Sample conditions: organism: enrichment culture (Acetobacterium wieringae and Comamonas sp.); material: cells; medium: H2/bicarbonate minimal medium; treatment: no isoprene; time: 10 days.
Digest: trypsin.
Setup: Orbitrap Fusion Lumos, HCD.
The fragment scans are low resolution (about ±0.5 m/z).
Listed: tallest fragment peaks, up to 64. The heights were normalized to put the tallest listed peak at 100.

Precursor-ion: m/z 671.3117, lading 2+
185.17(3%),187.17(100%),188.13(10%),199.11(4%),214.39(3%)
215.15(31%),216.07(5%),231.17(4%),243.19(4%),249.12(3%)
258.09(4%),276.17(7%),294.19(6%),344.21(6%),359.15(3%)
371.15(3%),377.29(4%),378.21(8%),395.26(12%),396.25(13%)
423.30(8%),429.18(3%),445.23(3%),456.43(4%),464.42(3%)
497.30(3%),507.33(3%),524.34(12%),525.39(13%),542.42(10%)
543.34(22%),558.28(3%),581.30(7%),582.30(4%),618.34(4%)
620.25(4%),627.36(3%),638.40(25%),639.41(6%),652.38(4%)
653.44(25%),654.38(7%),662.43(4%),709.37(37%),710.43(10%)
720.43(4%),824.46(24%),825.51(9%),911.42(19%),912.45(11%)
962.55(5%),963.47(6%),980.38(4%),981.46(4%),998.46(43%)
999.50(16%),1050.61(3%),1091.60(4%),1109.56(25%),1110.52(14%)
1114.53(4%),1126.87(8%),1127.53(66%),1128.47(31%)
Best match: TIESSN[Deamidated]AGGTFEK
How sure: 98%
Molecular formula: C56H88N14O24
Theoretical neutral mass: 1340.6096 Da
Matched intensity: 68%
Backbone bonds with an ion: 10 of 12
Neutral mass: 1340.609 Da
Peaks accounted for: a2 (187.17), y11 (1127.53), y10 (998.46), y7 (709.37), y11 M+1 (1128.47), b2 (215.15), y6 (638.40), y11-H2O (1109.56), y8 (824.46), y9 (911.42), y10 M+1 (999.50), y4 (524.34), y9 M+1 (912.45), y7 M+1 (710.43), y8 M+1 (825.51), y3 (423.30), y2 (276.17), y5 (581.30), y6 M+1 (639.41), b3 (344.21), y10-NH3 (981.46), prec-H2O(2+) (662.43), y10-H2O (980.38), y2-H2O (258.09), y9(2+) (456.43), y6-H2O (620.25), y4-NH3 (507.33)